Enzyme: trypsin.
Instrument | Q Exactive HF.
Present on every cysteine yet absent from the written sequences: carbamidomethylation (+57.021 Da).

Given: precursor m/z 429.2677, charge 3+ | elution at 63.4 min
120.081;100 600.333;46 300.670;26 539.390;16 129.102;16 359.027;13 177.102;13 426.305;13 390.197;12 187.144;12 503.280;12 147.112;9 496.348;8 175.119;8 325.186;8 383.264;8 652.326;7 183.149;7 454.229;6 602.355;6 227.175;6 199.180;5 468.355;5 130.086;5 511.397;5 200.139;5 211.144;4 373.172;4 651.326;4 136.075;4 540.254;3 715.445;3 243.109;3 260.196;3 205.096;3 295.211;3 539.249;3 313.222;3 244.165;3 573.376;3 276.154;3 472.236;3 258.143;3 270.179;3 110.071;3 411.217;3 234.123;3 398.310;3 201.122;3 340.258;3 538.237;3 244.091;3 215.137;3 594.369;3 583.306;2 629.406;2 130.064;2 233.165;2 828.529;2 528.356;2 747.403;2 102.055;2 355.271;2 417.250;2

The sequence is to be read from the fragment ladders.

The precursor appears at m/z 429.2677 with charge 3+; its neutral mass is 1284.781 Da.

y ions: C-terminus first, starting mass water plus a proton (19.018):
y1 147.112: +128.094 = K
y2 276.154: +129.042 = E
y3 390.197: +114.043 = N
y4 503.280: +113.083 = L/I
y5 600.333: +97.053 = P
y6 747.403: +147.070 = F
The last y ion falls 538.39 short of MH+, which corresponds to residues left unassigned

b ladder from the N-terminus, baseline proton = 1.007:
b2 200.139: +199.132 = a gap consistent with A + K
b3 313.222: +113.083 = L/I
b4 426.305: +113.083 = L/I
b5 539.390: +113.085 = L/I

Combined: [gap 199.132]LLLFPLNEK. These steps give only the mass of each gap. L is written for L/I.

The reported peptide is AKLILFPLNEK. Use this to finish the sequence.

AK weighs 199.132, for the gap of 199.132.
Calculated mass 1284.781 Da; observed 1284.781 Da.

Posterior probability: 99%
What each peak is: y1 147.112, y2 276.154, y3 390.197, y4 503.280, y5 600.333, y5++ 300.670, y6 747.403, b2 200.139, b3 313.222, b4 426.305, b5 539.390, y1-H2O 129.102, y1-NH3 130.086, y2-H2O 258.143, y3-NH3 373.172, y5-NH3 583.306, b3-H2O 295.211, a4 398.310, a5 511.397, PL-CO internal 183.149, LI-CO internal 199.180, PL internal 211.144, LI internal 227.175, NE internal 244.091, PLN internal 325.186, LIL internal 340.258, KLI internal 355.271, PLNE internal 454.229, KLIL internal 468.355, Imm-E 102.055, Imm-F 120.081